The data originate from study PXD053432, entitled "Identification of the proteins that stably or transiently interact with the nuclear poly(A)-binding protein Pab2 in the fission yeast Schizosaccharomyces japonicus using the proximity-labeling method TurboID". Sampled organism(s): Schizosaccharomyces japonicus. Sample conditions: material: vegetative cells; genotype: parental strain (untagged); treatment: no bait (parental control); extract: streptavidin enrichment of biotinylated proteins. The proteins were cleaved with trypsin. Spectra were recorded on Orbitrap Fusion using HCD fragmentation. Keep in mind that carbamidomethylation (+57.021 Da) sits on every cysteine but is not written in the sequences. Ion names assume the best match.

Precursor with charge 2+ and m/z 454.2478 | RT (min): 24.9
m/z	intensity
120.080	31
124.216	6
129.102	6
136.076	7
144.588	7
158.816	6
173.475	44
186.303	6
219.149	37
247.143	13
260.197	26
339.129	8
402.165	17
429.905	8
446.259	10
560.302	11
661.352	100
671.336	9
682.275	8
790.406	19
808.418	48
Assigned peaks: 120.080 (imm F); 129.102 (y1-18); 219.149 (a2); 247.143 (b2); 260.197 (y2); 446.259 (y4); 560.302 (y5); 661.352 (y6); 790.406 (y7-18); 808.418 (y7)
Ranking:
  VFTNADLK (prob. 99%)
Mass error: -0.0 ppm; Bonds covered: 5 of 7; Protein match: 60S acidic ribosomal protein P0 (rpp0, B6K7X3); Organism: Schizosaccharomyces japonicus